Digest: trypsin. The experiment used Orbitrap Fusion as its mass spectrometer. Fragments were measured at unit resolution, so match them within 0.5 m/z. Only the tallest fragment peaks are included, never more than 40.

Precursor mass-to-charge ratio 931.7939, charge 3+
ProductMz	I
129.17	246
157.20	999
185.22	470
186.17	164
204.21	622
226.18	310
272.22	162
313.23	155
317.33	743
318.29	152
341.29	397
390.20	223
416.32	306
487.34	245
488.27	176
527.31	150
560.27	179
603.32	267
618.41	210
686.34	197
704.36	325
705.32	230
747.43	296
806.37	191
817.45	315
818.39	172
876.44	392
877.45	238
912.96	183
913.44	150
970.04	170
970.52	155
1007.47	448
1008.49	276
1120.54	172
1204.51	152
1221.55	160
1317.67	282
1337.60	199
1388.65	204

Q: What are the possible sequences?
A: ALSDGPQSLTPDKFDTLMEEMAVIGK
Assignment confidence: 99%
Competing matches: none in contention

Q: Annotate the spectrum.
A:
* 129.17 = y1-H2O
* 157.20 = a2
* 185.22 = b2
* 204.21 = y2
* 272.22 = b3
* 317.33 = y3
* 416.32 = y4
* 487.34 = y5
* 618.41 = y6
* 747.43 = y7
* 806.37 = y14++
* 876.44 = y8
* 877.45 = y8 isotope
* 970.52 = b10
* 1007.47 = y9
* 1008.49 = y9 isotope
* 1120.54 = y10
* 1204.51 = y22++ or y11-NH3
* 1221.55 = y11

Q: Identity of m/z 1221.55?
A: The ion at m/z 1221.55 is y11, corresponding to the last 11 residues (TLMEEMAVIGK), charge 1+.

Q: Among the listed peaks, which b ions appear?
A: b2, b3 and b10.

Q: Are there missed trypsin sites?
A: 1; cleavage was missed after K13.